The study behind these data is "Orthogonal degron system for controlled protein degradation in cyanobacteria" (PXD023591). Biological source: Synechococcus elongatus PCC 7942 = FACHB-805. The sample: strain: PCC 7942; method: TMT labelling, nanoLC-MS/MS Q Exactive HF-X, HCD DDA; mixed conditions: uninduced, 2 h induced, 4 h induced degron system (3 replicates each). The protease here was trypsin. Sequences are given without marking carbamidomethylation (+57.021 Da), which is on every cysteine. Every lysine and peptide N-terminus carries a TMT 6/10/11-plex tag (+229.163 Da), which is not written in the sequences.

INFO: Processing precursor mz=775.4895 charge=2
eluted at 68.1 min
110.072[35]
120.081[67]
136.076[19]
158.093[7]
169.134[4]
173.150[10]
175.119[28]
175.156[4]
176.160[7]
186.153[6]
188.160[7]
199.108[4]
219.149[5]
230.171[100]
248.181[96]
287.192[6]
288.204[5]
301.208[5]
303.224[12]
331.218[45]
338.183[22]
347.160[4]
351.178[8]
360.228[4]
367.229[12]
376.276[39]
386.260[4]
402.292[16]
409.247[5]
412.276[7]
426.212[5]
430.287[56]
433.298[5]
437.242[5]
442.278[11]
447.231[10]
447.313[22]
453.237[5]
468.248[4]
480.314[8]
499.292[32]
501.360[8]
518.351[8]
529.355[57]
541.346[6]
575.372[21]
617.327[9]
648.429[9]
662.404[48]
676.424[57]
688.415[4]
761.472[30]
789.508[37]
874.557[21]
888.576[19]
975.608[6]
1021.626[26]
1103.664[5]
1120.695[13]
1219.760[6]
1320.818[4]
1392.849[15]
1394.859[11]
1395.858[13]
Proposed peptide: TVVFLVSGAAK
Reliability: 99%
Could also be: none found
Modified residues: only the fixed ones | Error: -0.0 ppm | Stretches of unproven order: none
Fragment matches:
  376.276 y1
  447.313 y2
  518.351 y3
  575.372 y4
  662.404 y5
  761.472 y6
  874.557 y7
  1021.626 y8
  1120.695 y9
  1219.760 y10
  331.218 b1
  430.287 b2
  529.355 b3
  676.424 b4
  789.508 b5
  888.576 b6
  975.608 b7
  1103.664 b9
  412.276 b2-H2O
  303.224 a1
  402.292 a2
  501.360 a3
  648.429 a4
  360.228 internal VFL
  120.081 F immonium
  230.171 tag ion